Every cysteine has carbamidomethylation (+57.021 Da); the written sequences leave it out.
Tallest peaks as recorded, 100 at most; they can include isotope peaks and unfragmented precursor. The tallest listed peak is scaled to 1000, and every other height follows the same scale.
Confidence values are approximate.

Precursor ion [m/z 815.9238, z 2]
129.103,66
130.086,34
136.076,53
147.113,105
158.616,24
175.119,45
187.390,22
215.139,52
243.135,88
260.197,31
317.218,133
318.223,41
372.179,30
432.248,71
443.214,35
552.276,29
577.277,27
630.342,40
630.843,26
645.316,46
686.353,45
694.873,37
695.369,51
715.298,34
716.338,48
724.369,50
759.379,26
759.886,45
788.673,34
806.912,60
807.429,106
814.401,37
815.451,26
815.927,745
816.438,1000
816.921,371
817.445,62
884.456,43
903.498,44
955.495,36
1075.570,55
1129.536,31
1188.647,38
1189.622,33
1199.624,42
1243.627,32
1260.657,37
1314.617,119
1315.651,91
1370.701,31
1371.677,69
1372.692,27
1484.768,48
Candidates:
1) IEEALGDRAPFN(+0.98)GLK | 98%
Formula: C72H115N19O24 | Theoretical neutral mass: 1629.8362 Da | Precursor mass error: -2.0 ppm | Intensity explained: 53% | Bonds covered: 12 of 14 | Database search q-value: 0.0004 | Precursor neutral mass: 1629.833 Da | Stretches of unproven order: G6-D7, P10-F11
Matched peaks: 147.113 -> y1 | 260.197 -> y2 | 317.218 -> y3 | 432.248 -> y4 | 903.498 -> y8 | 1075.570 -> y10 | 1188.647 -> y11 | 630.342 -> y12(2+) | 694.873 -> y13(2+) | 759.379 -> y14(2+) | 243.135 -> b2 | 372.179 -> b3 | 443.214 -> b4 | 884.456 -> b8 | 955.495 -> b9 | 1199.624 -> b11 | 1314.617 -> b12 | 1371.677 -> b13 | 1484.768 -> b14 | 129.103 -> y1-18 | 130.086 -> y1-17 | 1370.701 -> y13-18 | 686.353 -> y13-17(2+) | 215.139 -> a2 | 806.912 -> precursor-18(2+) | 807.429 -> precursor-17(2+) | 815.927 -> precursor(2+) | 318.223 -> y3 iso1 | 630.843 -> y12(2+) iso1 | 695.369 -> y13(2+) iso1 | 759.886 -> y14(2+) iso1

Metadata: The proteins had been digested by trypsin. Measured on LTQ Orbitrap Elite (HCD).